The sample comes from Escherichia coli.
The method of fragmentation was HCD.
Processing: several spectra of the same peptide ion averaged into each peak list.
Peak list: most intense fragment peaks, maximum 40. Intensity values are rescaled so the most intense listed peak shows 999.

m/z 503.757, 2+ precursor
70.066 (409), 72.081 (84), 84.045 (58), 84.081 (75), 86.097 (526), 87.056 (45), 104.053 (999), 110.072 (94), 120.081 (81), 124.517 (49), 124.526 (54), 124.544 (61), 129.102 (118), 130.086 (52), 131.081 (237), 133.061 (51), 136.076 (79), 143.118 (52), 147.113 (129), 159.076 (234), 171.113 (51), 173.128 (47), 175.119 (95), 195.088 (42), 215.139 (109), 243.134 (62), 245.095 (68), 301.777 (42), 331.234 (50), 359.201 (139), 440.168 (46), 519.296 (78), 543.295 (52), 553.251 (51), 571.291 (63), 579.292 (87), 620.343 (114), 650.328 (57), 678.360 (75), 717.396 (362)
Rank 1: SAMPTGMALK
P(correct): 99%
Lower-ranked matches: none
Chemical formula: C42H75N11O13S2
Matched intensity: 69%
Backbone bonds with an ion: 6 of 9
Protein match: DNA polymerase IV (dinB, Q47155)
Position in protein: 55-64
Order taken from the database: S1-A2, G6-M7, A8-L9
Fragment ions:
- imm(P), 70.066
- imm(K-NH3), 84.081
- imm(L/I), 86.097
- imm(M), 104.053
- y_1-H2O+, 129.102
- y_1-NH3+, 130.086
- a_2+, 131.081
- y_1+, 147.113
- b_2+, 159.076
- y_3+, 331.234
- y_7++, 359.201
- y_5+, 519.296
- internal PTGMAL, 571.291
- y_6+, 620.343
- y_7+, 717.396